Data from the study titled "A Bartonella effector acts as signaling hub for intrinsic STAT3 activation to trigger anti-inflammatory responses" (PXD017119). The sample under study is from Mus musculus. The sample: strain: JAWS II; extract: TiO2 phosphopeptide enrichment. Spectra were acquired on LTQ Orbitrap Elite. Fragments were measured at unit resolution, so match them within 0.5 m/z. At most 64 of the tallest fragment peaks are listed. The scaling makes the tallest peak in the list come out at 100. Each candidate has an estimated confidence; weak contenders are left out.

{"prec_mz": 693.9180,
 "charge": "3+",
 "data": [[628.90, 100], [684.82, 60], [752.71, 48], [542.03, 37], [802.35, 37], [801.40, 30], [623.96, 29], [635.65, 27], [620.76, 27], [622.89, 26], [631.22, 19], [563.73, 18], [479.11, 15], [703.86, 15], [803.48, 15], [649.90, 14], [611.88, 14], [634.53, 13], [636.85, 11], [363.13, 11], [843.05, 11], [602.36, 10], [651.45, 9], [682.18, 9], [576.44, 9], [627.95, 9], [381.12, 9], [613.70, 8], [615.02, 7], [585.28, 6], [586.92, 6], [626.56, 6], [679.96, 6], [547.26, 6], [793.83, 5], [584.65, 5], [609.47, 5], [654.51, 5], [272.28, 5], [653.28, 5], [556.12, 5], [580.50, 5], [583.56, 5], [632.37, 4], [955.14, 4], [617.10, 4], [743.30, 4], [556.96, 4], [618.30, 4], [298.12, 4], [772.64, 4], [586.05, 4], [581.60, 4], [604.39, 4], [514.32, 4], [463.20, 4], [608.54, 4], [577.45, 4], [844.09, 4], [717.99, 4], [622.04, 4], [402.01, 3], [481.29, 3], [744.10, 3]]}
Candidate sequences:
  HC(cam)T(ph)PS(ph)PDRS(ph)PELSSNR (secure, 98%)
Mods: carbamidomethylation on C2, phosphorylation on T3, phosphorylation on S5 and phosphorylation on S9; Molecular formula: C73H121N26O37P3S; Theoretical neutral mass: 2078.7320 Da; Error: +0.1 ppm; Taxon: Mus musculus; Residues whose order the peaks leave open: H1-C2, P4-S5, P6-D7, R8-S9, P10-E11, S13-R16
Fragment matches:
- 298.12: b2
- 381.12: b3-H3PO4
- 463.20: y4
- 479.11: b3
- 514.32: y9-H3PO4++
- 563.73: y9++
- 576.44: y5
- 577.45: y5 isotope
- 611.88: y10-H2O++
- 620.76: y10++ or y11-H3PO4++
- 703.86: b11-H3PO4++ or y12-H3PO4++
- 743.30: b5
- 752.71: b11++ or y12++
- 801.40: y13++
- 802.35: y7
- 803.48: y7 isotope
- 843.05: y14-H3PO4++